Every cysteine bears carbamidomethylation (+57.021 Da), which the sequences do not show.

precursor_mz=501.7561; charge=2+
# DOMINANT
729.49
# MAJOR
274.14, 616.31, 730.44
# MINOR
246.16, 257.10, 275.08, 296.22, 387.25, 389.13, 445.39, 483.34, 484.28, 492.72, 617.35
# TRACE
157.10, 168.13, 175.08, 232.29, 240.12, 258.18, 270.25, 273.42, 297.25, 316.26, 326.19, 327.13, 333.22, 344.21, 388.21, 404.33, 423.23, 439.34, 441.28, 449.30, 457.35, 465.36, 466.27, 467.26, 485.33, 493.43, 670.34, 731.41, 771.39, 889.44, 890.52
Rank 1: LCLDPATGR
Confidence: 0.99
Bonds covered: 5 of 8
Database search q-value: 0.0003
Residues whose order the peaks leave open: D4-A6, G8-R9
Peak labels: y2 232.29, y3 333.22, y6 616.31, y7 729.49, y8 889.44, y8 2+ 445.39, b2 274.14, b3 387.25, y5-H2O 483.34, b2-NH3 257.10, a2 246.16, b4-H2O or y5-NH3 484.28, prec-H2O 2+ 492.72, b3 iso1 388.21, y6 iso1 617.35, y7 iso1 730.44, y8 iso1 890.52

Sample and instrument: Conditions of this sample: run type: standard; material: synthetic tryptic peptide pool. Recorded with CID fragmentation (instrument: Orbitrap Fusion ETD). Expect fragment mass errors of up to 0.5 m/z. The peptides are synthetic standards.